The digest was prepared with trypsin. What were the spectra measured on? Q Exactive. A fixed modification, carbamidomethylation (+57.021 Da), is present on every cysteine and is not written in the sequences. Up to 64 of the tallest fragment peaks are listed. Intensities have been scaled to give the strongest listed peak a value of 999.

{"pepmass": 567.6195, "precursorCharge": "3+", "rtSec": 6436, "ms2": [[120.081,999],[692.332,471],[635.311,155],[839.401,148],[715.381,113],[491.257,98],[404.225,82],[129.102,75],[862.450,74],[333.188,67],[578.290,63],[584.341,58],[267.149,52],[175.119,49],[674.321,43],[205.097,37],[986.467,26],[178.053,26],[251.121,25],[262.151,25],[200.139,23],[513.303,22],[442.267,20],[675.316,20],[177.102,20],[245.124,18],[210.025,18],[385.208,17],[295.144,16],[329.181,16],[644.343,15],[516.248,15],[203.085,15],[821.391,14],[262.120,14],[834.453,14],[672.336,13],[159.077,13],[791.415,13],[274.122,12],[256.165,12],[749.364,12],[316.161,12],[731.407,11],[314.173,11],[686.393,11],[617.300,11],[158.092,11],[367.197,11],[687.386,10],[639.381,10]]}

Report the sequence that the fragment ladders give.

The precursor ion (m/z 567.6195, charge 3+) has a neutral mass of 1699.837 Da.

Stepping through the y ions from the C-terminus, beginning from water plus a proton (19.018):
y1 175.119: +156.101 = R
y2 262.151: +87.032 = S
y3 333.188: +71.037 = A
y4 404.225: +71.037 = A
y5 491.257: +87.032 = S
y6 578.290: +87.033 = S
y7 635.311: +57.021 = G
y8 692.332: +57.021 = G
y9 839.401: +147.069 = F
y10 986.467: +147.066 = F
From the end of the y ladder to the whole peptide (MH+): 714.38 = residues not identified by this step

b series, read from the N-terminus, starting from a proton (1.007):
b2 200.139: +199.132 = perhaps A + K (order unknown)
b3 329.181: +129.042 = E
b4 442.267: +113.086 = L/I
b5 513.303: +71.036 = A
b6 584.341: +71.038 = A
b7 715.381: +131.040 = M
b8 862.450: +147.069 = F

Combined: (199.132 Da)ELAAMFFGGSSAASR. These steps give only the mass of each gap. Mass does not tell L from I, so L stands for either.

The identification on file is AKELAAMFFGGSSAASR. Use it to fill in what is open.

199.132: AK, 199.132 by calculation
Calculated mass 1699.835 Da; observed 1699.837 Da.

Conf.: confident, 99%
Peak annotations: y1 = 175.119; y2 = 262.151; y3 = 333.188; y4 = 404.225; y5 = 491.257; y6 = 578.290; y7 = 635.311; y8 = 692.332; y9 = 839.401; y10 = 986.467; b2 = 200.139; b3 = 329.181; b4 = 442.267; b5 = 513.303; b6 = 584.341; b7 = 715.381; b8 = 862.450; y1-NH3 = 158.092; y2-NH3 = 245.124; y3-NH3 = 316.161; y7-H2O = 617.300; y8-H2O = 674.321; y9-H2O = 821.391; a7 = 687.386; a8 = 834.453; int SA = 159.077; int FG-CO = 177.102; int AM = 203.085; int FG = 205.097; int LAA = 256.165; int FGG = 262.120; int FF-CO = 267.149; int AAM = 274.122; int FF = 295.144; int ELA = 314.173; int ELAA = 385.208; F immonium = 120.081